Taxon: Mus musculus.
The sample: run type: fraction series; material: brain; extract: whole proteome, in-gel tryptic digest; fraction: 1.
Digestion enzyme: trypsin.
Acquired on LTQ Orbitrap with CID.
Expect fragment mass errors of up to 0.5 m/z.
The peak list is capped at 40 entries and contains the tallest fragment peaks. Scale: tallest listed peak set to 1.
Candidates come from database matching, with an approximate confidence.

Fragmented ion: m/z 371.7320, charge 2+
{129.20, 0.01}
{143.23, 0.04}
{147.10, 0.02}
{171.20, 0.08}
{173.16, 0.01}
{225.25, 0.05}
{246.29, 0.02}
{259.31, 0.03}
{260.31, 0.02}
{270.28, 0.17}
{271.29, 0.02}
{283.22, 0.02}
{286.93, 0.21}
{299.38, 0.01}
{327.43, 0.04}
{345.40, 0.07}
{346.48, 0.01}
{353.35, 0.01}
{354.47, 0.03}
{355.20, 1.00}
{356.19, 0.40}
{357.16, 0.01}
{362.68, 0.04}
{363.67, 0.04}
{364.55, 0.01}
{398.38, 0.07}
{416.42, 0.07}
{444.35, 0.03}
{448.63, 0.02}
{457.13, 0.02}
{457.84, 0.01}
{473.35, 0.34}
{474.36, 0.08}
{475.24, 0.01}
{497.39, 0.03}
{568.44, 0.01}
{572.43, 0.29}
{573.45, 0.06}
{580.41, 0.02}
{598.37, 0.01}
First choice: GLVGAVAR
Certainty: confident
Formula: C32H59N11O9 | Calculated monoisotopic mass: 741.4497 Da | Error: -0.4 ppm | Explained intensity: 45% | Source protein: Intermembrane lipid transfer protein VPS13C (Vps13c, Q8BX70) | Residues: 3553-3560 | Species: Mus musculus | Stretches of unproven order: G1-L2, A7-R8
Peak identities: 143.23 a2; 171.20 b2; 246.29 y2; 270.28 b3; 286.93 y6^2+; 345.40 y3; 398.38 b5; 416.42 y4; 473.35 y5; 474.36 y5 13C; 497.39 b6; 572.43 y6; 573.45 y6 13C